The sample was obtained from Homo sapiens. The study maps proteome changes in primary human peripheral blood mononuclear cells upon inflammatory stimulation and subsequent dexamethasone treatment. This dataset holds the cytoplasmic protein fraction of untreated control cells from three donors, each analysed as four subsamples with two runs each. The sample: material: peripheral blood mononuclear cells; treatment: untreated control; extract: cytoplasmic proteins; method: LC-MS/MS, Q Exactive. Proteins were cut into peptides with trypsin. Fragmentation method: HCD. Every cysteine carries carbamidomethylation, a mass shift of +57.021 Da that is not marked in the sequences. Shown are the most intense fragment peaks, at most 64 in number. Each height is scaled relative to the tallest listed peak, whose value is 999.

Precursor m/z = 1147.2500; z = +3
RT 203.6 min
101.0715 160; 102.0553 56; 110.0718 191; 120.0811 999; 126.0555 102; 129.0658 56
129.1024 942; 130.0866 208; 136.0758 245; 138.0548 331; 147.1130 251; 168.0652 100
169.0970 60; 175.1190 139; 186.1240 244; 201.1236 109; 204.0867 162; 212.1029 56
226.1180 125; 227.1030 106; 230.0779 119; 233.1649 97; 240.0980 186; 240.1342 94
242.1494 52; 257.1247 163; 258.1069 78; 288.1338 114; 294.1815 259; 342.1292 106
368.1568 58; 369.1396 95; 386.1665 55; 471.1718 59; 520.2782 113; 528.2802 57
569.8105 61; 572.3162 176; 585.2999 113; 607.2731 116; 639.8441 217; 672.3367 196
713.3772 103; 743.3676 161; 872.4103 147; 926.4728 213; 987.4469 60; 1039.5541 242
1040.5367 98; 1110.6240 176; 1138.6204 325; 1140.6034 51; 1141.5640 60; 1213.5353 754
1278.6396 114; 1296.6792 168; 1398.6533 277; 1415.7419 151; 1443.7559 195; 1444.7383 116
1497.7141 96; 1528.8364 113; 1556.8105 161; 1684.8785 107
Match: LSGSARPQELVGTFIQQEVGKPEDEASGSFFK selected as M+1 [0.90]
Formula: C152H236N40O51; Calculated mass: 3437.7103 Da; Matched intensity: 76%; Cleavages seen: 19 of 31; From protein: Protein transport protein Sec16A (SEC16A, O15027); Position in protein: 533-564; Neutral mass: 3438.728 Da (M+1 peak)
Ions assigned:
101.0715  Q immonium
102.0553  E immonium
120.0811  F immonium
129.1024  y1-H2O
130.0866  y1-NH3
147.1130  y1
186.1240  GK internal
201.1236  b2
226.1180  PQ internal
227.1030  PE internal
240.0980  QE-H2O internal
240.1342  b3-H2O
242.1494  IQ internal
257.1247  QQ internal
258.1069  QE internal
294.1815  y2
342.1292  PED internal
368.1568  QQE-H2O internal
386.1665  QQE internal
471.1718  PEDE internal
520.2782  b10++
528.2802  y4
569.8105  b11++
572.3162  b6
585.2999  y5
607.2731  y11++
639.8441  b13-H2O++
672.3367  y6
713.3772  b14-H2O++
743.3676  y7
872.4103  y8
926.4728  b9
987.4469  y9
1039.5541  b10
1040.5367  b20-H2O++
1110.6240  a11
1138.6204  b11
1213.5353  y11
1296.6792  b13
1398.6533  y13
1443.7559  b14
1497.7141  y14
1684.8785  b16